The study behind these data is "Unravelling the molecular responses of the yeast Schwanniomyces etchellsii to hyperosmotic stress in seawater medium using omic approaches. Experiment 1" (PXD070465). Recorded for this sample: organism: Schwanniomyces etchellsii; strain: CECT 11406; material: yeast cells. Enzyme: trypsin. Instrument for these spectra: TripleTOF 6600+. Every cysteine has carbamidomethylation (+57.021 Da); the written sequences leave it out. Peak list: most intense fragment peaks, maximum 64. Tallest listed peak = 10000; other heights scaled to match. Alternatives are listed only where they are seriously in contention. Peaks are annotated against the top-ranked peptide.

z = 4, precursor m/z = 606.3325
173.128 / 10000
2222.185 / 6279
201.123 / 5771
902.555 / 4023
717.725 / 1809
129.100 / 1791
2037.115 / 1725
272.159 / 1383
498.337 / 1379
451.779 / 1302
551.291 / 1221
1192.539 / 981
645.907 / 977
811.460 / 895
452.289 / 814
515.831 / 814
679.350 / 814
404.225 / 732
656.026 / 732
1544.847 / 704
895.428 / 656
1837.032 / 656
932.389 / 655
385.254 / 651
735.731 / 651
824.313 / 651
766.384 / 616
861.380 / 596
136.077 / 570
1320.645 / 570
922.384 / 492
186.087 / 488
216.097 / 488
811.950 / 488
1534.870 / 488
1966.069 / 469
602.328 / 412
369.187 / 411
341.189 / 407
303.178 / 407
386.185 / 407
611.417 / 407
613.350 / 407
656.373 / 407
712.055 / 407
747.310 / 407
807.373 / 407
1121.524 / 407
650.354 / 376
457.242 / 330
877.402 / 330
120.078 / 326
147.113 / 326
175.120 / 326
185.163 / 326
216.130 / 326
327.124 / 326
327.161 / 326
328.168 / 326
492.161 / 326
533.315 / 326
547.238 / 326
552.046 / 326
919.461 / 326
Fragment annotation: 175.12 [y1], 385.25 [y3], 498.34 [y4], 611.42 [y5], 902.56 [y8], 451.78 [y8++], 515.83 [y9++], 645.91 [y11++], 1534.87 [y13], 811.46 [y14++], 1837.03 [y16], 1966.07 [y17], 656.03 [y17+++], 2037.12 [y18], 717.73 [y19+++], 2222.19 [y20], 201.12 [b2], 272.16 [b3], 457.24 [b5], 173.13 [a2], 186.09 [int. AN], 120.08 [imm F]
Leading candidate: SLANAESKSEDFIKPGHILPLR [very high, 99%]
Mods: none
Molecular formula: C108H176N30O33
Calculated monoisotopic mass: 2421.3016 Da
Precursor error: -0.3 ppm
Share of listed intensity explained: 65%
Precursor neutral mass: 2421.301 Da